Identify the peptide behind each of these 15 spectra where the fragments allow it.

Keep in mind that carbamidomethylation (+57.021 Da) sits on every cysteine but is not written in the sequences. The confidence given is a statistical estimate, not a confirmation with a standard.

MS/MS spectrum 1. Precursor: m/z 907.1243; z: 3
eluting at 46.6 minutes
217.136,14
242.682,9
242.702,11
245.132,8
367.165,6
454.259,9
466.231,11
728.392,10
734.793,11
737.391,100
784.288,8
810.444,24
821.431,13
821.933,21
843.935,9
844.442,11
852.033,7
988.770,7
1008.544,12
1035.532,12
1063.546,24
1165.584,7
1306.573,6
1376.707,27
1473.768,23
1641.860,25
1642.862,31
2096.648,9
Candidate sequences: {"IMNSFGPSAATPAPPGVDTPPPSRPEK isolated at M+1": 0.90}
Peak identities:
217.136,a2
245.132,b2
466.231,int(PPGVD)
737.391,y14^2
810.444,y7
821.431,y16^2
821.933,y16^2+i
1008.544,y9
1063.546,y22^2
1376.707,y13
1473.768,y14
1641.860,y16
1642.862,y16+i

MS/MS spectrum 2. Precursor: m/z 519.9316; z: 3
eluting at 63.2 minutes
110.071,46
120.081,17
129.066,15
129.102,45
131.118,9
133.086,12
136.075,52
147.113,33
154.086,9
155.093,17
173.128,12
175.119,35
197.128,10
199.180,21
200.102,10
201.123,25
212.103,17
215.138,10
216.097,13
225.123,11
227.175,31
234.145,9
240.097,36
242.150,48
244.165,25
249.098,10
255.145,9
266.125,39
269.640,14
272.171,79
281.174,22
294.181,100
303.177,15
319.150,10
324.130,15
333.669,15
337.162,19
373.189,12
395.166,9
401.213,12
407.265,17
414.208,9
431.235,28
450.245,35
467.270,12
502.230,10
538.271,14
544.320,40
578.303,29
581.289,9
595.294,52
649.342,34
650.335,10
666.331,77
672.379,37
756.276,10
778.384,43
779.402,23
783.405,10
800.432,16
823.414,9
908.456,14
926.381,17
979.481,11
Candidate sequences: {"HQALQAEIAGHEPR isolated at M+1": 0.90}
Peak identities:
110.071,imm H
129.066,int(AG)
175.119,y1
200.102,int(QA)
242.150,int(LQ)
249.098,b2-NH3
255.145,y2-NH3
266.125,b2
269.640,y4^2
272.171,y2
319.150,b3-H2O
324.130,int(GHE)
333.669,y6^2
337.162,b3
395.166,int(AGHE)
401.213,y3
450.245,b4
538.271,y4
578.303,b5
595.294,y5
649.342,b6
666.331,y6
778.384,b7
908.456,y8

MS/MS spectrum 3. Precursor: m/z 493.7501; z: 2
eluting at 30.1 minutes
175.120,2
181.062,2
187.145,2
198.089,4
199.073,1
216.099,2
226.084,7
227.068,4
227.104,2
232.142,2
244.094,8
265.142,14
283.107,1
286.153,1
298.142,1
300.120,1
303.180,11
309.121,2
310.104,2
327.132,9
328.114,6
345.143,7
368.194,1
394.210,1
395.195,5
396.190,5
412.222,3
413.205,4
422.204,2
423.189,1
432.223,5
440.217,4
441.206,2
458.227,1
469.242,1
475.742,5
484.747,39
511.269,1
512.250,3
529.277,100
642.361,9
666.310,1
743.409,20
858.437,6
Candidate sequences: {"QDTLPEAGR": 0.99}
Peak identities:
175.120,y1
216.099,a2
226.084,b2-H2O
227.068,b2-NH3
227.104,int(PE)
232.142,y2
244.094,b2
265.142,y5^2
286.153,y3-NH3
298.142,int(PEA)
303.180,y3
327.132,b3-H2O
328.114,b3-NH3
345.143,b3
432.223,y4
440.217,b4-H2O
458.227,b4
484.747,p-H2O^2
511.269,y5-H2O
512.250,y5-NH3
529.277,y5
642.361,y6
666.310,b6-H2O
743.409,y7
858.437,y8

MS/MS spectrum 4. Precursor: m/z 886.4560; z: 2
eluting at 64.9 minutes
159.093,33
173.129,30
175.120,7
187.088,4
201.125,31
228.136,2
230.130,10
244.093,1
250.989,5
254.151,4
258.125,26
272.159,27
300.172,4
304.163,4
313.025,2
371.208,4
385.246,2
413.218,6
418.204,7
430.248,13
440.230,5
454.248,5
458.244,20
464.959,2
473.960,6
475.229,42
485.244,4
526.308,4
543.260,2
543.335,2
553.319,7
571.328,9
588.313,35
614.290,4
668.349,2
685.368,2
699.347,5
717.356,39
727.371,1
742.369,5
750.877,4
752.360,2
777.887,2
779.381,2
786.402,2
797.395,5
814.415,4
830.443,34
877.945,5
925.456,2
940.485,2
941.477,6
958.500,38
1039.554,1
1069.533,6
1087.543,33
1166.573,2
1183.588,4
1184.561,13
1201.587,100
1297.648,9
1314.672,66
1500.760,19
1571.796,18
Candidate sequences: {"TVAWLNEQLELGNER": 0.99}
Peak identities:
159.093,imm W
173.129,a2
175.120,y1
201.125,b2
228.136,int(LN)
230.130,int(AW-CO)
244.093,int(NE)
254.151,b3-H2O
258.125,int(AW)
272.159,b3
300.172,int(WL)
304.163,y2
371.208,int(AWL)
418.204,y3
430.248,a4
440.230,b4-H2O
458.244,b4
475.229,y4
543.260,int(WLNE)
543.335,a5
553.319,b5-H2O
571.328,b5
588.313,y5
668.349,b6-NH3
685.368,b6
699.347,y6-H2O
717.356,y6
742.369,y12-NH3^2
750.877,y12^2
777.887,y13-NH3^2
786.402,y13^2
797.395,b7-NH3
814.415,b7
830.443,y7
877.945,p-NH3^2
925.456,b8-NH3
940.485,y8-H2O
941.477,y8-NH3
958.500,y8
1069.533,y9-H2O
1087.543,y9
1183.588,y10-H2O
1184.561,y10-NH3
1201.587,y10
1297.648,y11-NH3
1314.672,y11
1500.760,y12
1571.796,y13

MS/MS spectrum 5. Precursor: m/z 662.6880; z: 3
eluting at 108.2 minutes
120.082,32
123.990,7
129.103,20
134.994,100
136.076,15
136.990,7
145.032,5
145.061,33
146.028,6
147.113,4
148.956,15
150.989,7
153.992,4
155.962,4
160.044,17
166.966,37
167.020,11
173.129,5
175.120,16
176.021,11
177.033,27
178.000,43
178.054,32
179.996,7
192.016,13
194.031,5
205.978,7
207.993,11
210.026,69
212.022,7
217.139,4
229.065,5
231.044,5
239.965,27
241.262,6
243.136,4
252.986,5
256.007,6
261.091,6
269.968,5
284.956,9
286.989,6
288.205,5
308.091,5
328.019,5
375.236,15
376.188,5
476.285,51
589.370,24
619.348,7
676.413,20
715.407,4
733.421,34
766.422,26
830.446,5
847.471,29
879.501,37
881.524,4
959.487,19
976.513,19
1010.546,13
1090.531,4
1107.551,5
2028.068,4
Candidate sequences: {"KYIVDFLMENGSITSIR": 0.99}
Peak identities:
120.082,imm F
136.076,imm Y
175.120,y1
288.205,y2
375.236,y3
376.188,int(DFL)
476.285,y4
589.370,y5
619.348,b5
715.407,y7-H2O
733.421,y7
766.422,b6
830.446,y8-NH3
847.471,y8
879.501,b7
959.487,y9-NH3
976.513,y9
1010.546,b8
1090.531,y10-NH3
1107.551,y10

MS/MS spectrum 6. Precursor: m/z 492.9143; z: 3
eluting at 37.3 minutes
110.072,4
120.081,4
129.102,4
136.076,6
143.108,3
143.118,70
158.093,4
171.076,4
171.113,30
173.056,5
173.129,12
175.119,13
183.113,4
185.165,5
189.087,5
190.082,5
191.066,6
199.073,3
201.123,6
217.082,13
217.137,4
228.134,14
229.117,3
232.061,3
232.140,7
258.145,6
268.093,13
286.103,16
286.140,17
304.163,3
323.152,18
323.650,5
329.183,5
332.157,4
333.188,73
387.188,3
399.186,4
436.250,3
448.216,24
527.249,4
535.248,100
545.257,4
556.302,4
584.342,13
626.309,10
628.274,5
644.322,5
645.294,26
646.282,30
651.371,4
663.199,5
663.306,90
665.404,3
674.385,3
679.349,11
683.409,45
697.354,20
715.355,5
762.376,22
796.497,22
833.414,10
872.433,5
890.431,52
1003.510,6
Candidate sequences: {"GLDTSLGAVQSDTGR": 0.99}
Peak identities:
143.118,a2
158.093,y1-NH3
171.076,int(TS-H2O)
171.113,b2
173.129,int(SL-CO)
175.119,y1
183.113,int(SL-H2O)
189.087,int(TS)
199.073,int(DT-H2O)
201.123,int(SL)
217.082,int(DT)
228.134,int(VQ)
229.117,int(LD)
232.140,y2
258.145,a3
286.140,b3
323.152,y6-H2O^2
329.183,int(SLGA)
332.157,y6^2
333.188,y3
387.188,b4
448.216,y4
535.248,y5
626.309,b7-H2O
644.322,b7
645.294,y6-H2O
646.282,y6-NH3
663.306,y6
697.354,b8-H2O
762.376,y7
833.414,y8
890.431,y9
1003.510,y10

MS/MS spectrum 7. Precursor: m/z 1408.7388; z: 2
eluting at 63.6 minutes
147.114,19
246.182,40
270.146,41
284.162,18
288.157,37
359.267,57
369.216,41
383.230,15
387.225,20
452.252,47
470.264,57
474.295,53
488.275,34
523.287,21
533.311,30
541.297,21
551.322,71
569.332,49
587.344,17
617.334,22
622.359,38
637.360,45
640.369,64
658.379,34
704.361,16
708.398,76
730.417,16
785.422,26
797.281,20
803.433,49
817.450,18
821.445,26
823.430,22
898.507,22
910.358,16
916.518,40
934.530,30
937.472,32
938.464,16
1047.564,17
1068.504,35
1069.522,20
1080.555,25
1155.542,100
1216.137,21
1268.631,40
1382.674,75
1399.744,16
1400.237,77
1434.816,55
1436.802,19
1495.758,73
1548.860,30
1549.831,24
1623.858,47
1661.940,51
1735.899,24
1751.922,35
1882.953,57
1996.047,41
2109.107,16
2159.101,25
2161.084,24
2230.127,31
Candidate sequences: {"SVTVTVAYLMQKLNLSMNDAYDIVK": 0.99}
Peak identities:
147.114,y1
246.182,y2
270.146,b3-H2O
288.157,b3
359.267,y3
369.216,b4-H2O
387.225,b4
470.264,b5-H2O
474.295,y4
488.275,b5
569.332,b6-H2O
587.344,b6
637.360,y5
640.369,b7-H2O
658.379,b7
708.398,y6
803.433,b8-H2O
821.445,b8
823.430,y7
916.518,b9-H2O
934.530,b9
937.472,y8
1047.564,b10-H2O
1068.504,y9
1155.542,y10
1268.631,y11
1382.674,y12
1399.744,p-H2O^2
1400.237,p-NH3^2
1434.816,b13
1495.758,y13
1548.860,b14
1623.858,y14
1661.940,b15
1751.922,y15
1882.953,y16
1996.047,y17
2109.107,b19
2159.101,y18
2230.127,y19

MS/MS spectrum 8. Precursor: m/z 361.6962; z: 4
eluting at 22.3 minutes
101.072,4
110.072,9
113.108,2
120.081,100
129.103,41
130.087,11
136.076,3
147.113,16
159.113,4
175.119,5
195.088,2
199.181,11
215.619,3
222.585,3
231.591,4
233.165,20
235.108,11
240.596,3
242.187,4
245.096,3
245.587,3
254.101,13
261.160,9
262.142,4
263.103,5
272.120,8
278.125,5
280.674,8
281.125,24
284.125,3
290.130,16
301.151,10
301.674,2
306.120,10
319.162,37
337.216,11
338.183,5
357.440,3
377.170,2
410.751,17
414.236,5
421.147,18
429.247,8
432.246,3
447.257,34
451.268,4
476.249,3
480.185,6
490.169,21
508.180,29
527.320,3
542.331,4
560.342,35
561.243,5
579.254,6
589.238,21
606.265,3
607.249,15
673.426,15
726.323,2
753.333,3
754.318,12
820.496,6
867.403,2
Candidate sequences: {"QGHN(deam)SVFLIKGDK": 0.99}
Peak identities:
101.072,a1
110.072,imm H
120.081,imm F
129.103,y1-H2O
130.087,y1-NH3
147.113,y1
195.088,int(GH)
215.619,y4-NH3^2
233.165,int(FL-CO)
242.187,int(IK)
254.101,b5-H2O^2
261.160,int(FL)
262.142,y2
280.674,y5^2
301.151,y3-H2O
306.120,b3-NH3
319.162,y3
337.216,y6^2
357.440,p-NH3^4
377.170,b7-H2O^2
410.751,y7^2
414.236,int(IKGD)
421.147,b4-NH3
429.247,y4-H2O
447.257,y4
508.180,b5-NH3
542.331,y5-H2O
560.342,y5
606.265,b6-H2O
607.249,b6-NH3
673.426,y6
753.333,b7-H2O
754.318,b7-NH3
820.496,y7
867.403,b8-NH3

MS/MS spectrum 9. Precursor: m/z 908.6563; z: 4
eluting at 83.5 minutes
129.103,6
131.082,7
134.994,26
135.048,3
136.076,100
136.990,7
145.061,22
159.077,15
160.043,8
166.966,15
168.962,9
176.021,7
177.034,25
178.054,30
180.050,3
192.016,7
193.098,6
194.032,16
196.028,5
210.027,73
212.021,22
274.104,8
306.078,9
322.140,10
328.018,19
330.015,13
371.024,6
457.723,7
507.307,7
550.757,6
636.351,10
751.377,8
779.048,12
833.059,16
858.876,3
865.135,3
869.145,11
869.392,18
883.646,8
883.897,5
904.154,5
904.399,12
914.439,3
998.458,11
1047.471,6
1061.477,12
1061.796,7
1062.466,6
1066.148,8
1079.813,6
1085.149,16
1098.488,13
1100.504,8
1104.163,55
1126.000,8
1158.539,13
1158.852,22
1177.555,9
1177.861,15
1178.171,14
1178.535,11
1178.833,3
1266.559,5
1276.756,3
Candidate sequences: {"TGYGGGFNERENVEYIEREESDGEYDEFGRK": 0.90}
Peak identities:
129.103,y1-H2O
131.082,a2
136.076,imm Y
159.077,b2
322.140,b3
457.723,y7^2
507.307,y4
550.757,y9^2
636.351,y5
751.377,y6
858.876,y14^2
904.154,p-H2O^4
904.399,p-NH3^4
914.439,y7
1061.477,y17^2
1066.148,y26^3
1085.149,y27^3
1100.504,y9
1104.163,y28^3
1126.000,y18^2
1266.559,b22^2

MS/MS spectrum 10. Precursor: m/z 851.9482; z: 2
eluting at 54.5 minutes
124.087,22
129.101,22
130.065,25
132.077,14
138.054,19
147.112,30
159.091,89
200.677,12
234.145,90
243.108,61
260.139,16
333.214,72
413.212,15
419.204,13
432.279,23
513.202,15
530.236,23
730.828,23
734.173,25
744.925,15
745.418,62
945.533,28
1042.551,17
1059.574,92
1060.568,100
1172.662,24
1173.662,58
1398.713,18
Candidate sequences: {"WTNQLNSLNQAVVSK isolated at M+1": 0.90}
Peak identities:
129.101,y1-H2O
147.112,y1
159.091,imm W
234.145,y2
243.108,int(NQ)
260.139,a2
333.214,y3
413.212,int(NQAV)
432.279,y4
513.202,b4-NH3
530.236,b4
745.418,y7
945.533,y9
1042.551,y10-NH3
1059.574,y10
1172.662,y11
1173.662,y11+i

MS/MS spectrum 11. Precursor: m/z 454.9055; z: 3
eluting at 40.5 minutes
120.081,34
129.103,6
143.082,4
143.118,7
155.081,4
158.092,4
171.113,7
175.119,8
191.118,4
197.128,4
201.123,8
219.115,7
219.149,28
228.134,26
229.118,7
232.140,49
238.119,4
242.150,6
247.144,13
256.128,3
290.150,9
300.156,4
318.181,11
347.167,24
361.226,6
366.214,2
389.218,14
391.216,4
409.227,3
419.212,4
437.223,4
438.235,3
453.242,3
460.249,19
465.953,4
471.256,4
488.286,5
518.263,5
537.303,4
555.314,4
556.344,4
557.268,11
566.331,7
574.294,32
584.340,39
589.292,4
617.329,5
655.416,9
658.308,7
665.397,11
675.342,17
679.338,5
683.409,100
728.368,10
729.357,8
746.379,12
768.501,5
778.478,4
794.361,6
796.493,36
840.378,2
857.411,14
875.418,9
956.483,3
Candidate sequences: {"VFAAVQ(deam)ATNLDGR": 0.99}
Peak identities:
120.081,imm F
143.082,int(AA)
143.118,int(AV-CO)
158.092,y1-NH3
171.113,int(AV)
175.119,y1
191.118,int(FA-CO)
201.123,int(VQ(deam)-CO)
219.115,int(FA)
219.149,a2
228.134,int(NL)
229.118,int(VQ(deam))
232.140,y2
242.150,int(AAV)
247.144,b2
290.150,int(FAA)
300.156,int(AVQ(deam))
318.181,b3
347.167,y3
361.226,a4
389.218,b4
460.249,y4
488.286,b5
557.268,y5-NH3
574.294,y5
617.329,b6
675.342,y6
728.368,y7-H2O
729.357,y7-NH3
746.379,y7
857.411,y8-H2O
875.418,y8
956.483,y9-H2O

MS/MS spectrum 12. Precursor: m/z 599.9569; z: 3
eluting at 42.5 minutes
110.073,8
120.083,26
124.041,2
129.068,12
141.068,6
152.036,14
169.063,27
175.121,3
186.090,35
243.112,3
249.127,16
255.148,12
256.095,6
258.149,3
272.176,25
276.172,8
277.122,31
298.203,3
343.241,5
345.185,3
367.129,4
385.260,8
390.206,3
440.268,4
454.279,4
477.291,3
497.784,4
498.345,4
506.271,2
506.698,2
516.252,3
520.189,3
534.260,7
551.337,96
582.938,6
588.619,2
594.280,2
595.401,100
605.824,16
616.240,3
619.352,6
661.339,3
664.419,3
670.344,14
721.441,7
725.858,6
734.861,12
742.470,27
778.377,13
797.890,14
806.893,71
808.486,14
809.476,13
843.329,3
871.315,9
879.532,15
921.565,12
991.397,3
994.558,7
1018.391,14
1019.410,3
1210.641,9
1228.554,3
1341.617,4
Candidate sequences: {"GQGSEESEDHFPLLPR": 0.99}
Peak identities:
110.073,imm H
120.083,imm F
169.063,b2-NH3
175.121,y1
186.090,b2
243.112,b3
255.148,y2-NH3
272.176,y2
298.203,y5^2
385.260,y3
440.268,y7^2
497.784,y8^2
498.345,y4
520.189,b10-NH3^2
594.280,p-NH3^3
595.401,y5
605.824,y10^2
661.339,y11-H2O^2
670.344,y11^2
725.858,y12-H2O^2
734.861,y12^2
742.470,y6
778.377,y13^2
797.890,y14-H2O^2
806.893,y14^2
879.532,y7
994.558,y8
1210.641,y10

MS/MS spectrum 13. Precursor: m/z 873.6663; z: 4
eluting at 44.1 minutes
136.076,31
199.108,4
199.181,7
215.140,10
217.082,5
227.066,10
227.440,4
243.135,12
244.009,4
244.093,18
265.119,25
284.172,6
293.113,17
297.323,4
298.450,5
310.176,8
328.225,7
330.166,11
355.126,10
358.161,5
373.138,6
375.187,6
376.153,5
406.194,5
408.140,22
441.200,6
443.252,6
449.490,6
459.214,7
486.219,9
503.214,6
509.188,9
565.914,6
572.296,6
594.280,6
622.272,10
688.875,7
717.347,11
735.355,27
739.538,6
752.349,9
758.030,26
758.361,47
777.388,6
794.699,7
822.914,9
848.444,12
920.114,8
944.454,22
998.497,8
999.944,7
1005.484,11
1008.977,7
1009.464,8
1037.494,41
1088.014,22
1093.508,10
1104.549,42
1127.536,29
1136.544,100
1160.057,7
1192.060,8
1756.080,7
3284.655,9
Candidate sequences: {"YEDTLLLEDQPTGENEM(ox)VIMRPGNKYEYK": 0.50, "YEDTLLLEDQPTGENEMVIM(ox)RPGNKYEYK": 0.45}
Too few site-determining ions to place the modification firmly.
Peak identities for the first candidate:
136.076,imm Y
199.108,int(PT)
215.140,int(TL)
217.082,int(DT)
243.135,int(LE)
244.093,int(DQ)
265.119,a2
293.113,b2
310.176,y2
328.225,int(TLL)
330.166,int(DTL)
355.126,int(EDQ-H2O)
358.161,int(LED)
373.138,int(EDQ)
376.153,int(EM(ox)V)
408.140,b3
443.252,int(DTLL)
486.219,int(LEDQ)
509.188,b4
594.280,a5
622.272,b5
717.347,b6-H2O
735.355,b6
758.030,y19^3
758.361,y19^3+i
822.914,y13^2
848.444,b7
944.454,y15^2
998.497,y8
1008.977,y16^2
1037.494,y17^2
1088.014,y18^2
1104.549,y19-CH4SO^2
1127.536,y19-H2O^2
1136.544,y19^2
1192.060,y20-NH3^2

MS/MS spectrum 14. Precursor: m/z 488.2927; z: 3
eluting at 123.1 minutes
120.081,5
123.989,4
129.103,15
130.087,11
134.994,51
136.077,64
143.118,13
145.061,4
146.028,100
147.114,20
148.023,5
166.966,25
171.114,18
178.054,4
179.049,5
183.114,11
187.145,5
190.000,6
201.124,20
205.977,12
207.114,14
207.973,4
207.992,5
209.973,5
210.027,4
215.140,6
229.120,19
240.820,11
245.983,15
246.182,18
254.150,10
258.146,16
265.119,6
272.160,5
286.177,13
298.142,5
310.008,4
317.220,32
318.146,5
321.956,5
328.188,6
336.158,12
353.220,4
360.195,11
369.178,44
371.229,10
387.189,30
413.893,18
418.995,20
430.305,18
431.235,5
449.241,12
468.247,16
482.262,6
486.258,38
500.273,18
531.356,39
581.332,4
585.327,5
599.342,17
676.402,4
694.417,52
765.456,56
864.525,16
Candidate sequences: {"IDISAVVAYTIAVK": 0.99}
Peak identities:
129.103,y1-H2O
130.087,y1-NH3
136.077,imm Y
147.114,y1
201.124,a2
229.120,b2
246.182,y2
254.150,int(ISA-H2O)
258.146,int(SAV)
272.160,int(ISA)
286.177,int(TIA)
317.220,y3
318.146,int(AYT-H2O)
336.158,int(AYT)
371.229,int(ISAV)
387.189,int(DISA)
430.305,y4
449.241,int(AYTI)
482.262,b5-H2O
500.273,b5
531.356,y5
581.332,b6-H2O
599.342,b6
676.402,y6-H2O
694.417,y6
765.456,y7
864.525,y8

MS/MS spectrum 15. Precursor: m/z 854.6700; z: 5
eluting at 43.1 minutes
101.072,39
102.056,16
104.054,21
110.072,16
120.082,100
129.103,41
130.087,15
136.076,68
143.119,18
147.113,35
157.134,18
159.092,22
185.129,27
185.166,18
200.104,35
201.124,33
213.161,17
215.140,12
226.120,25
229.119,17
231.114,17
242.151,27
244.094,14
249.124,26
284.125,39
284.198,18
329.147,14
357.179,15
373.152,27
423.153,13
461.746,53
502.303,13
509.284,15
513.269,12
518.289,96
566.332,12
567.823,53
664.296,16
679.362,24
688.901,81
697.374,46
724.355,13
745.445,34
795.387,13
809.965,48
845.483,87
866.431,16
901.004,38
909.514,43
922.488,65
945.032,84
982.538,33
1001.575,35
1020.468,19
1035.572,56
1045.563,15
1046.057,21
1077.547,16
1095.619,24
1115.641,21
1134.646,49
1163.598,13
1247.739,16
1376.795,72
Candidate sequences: {"TIHLTMPQLVLQGSYDLQDLLAQAELPAILHTELNLQK isolated at M+1": 0.85}
Peak identities:
101.072,imm Q
102.056,imm E
104.054,imm M
110.072,imm H
129.103,y1-H2O
130.087,y1-NH3
136.076,imm Y
147.113,y1
157.134,int(LA-CO)
185.129,int(LA)
185.166,int(LV-CO)
200.104,int(AQ)
201.124,int(DL-CO)
213.161,int(LV)
215.140,b2
226.120,int(PQ)
229.119,int(DL)
242.151,int(QL)
244.094,int(QD)
329.147,int(QAE)
357.179,int(DLQ)
423.153,int(GSYD)
461.746,b8^2
502.303,y4
509.284,b9-H2O^2
518.289,b9^2
566.332,b5
567.823,b10^2
679.362,b6-H2O
688.901,y12^2
697.374,b6
745.445,y13^2
809.965,y14^2
845.483,y7
901.004,y16-NH3^2
909.514,y16^2
922.488,b8
945.032,y17^2
982.538,y8
1001.575,y18^2
1035.572,b9
1045.563,y28^3
1077.547,b19^2
1095.619,y9
1115.641,y20^2
1134.646,b10
1376.795,y12

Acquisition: The sample was prepared from Homo sapiens. The proteins had been digested by trypsin. Fragmentation technique: HCD.